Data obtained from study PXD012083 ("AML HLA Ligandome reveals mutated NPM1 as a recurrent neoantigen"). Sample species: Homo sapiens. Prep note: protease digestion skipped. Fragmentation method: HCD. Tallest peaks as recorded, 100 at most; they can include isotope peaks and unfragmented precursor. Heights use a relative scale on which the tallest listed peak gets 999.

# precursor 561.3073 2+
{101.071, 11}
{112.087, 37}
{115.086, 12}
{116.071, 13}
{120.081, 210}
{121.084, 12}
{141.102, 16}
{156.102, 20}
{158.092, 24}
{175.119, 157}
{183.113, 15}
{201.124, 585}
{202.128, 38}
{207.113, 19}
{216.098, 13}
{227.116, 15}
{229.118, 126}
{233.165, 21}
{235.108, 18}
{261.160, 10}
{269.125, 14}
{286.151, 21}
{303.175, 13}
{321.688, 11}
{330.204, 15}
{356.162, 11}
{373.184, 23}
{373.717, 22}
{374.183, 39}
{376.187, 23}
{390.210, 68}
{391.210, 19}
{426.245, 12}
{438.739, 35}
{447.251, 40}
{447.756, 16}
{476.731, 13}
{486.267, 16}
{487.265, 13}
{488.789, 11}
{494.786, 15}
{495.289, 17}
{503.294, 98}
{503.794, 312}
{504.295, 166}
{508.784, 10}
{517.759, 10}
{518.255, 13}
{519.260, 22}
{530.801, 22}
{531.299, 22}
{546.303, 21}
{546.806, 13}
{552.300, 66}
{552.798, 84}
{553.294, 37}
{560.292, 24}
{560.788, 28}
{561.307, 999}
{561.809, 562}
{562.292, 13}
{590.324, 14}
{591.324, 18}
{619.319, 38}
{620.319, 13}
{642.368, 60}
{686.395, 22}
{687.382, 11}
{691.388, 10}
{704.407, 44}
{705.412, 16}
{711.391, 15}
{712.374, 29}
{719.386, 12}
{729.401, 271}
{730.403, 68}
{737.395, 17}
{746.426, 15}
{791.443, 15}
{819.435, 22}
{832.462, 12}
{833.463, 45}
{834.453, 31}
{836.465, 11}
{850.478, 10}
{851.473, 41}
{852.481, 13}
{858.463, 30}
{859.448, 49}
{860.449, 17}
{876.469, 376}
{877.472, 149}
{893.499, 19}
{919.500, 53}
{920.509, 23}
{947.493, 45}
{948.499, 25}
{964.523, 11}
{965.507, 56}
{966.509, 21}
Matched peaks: 175.119 y1+, 376.187 y3+, 836.465 y7+, 286.151 b2+, 373.184 b3+, 486.267 b4+, 746.426 b6+, 373.717 b6++, 833.463 b7+, 947.493 b8+, 158.092 y1-NH3+, 619.319 y5-NH3+, 819.435 y7-NH3+, 269.125 b2-NH3+, 356.162 b3-NH3+, 729.401 b6-NH3+, 919.500 a8+, 552.300 prec-H2O++, 552.798 prec-NH3++, 561.307 prec++, 112.087 imm(R-NH3), 120.081 imm(F), 121.084 imm(F) isotope, 561.809 prec++ isotope, 620.319 y5-NH3+ isotope, 730.403 b6-NH3+ isotope, 920.509 a8+ isotope, 948.499 b8+ isotope
Rank 1: ERSILFSNR
Reliability: probable
Lower-ranked matches: none in contention
Modifications: none | Backbone bonds with an ion: 6 of 8 | Protein match: Tetratricopeptide repeat protein 1 (TTC1, Q99614) | Residues: 153-161 | Species: Homo sapiens | Measured neutral mass: 1120.600 Da | Residues the ladder does not order: E1-R2, L5-F6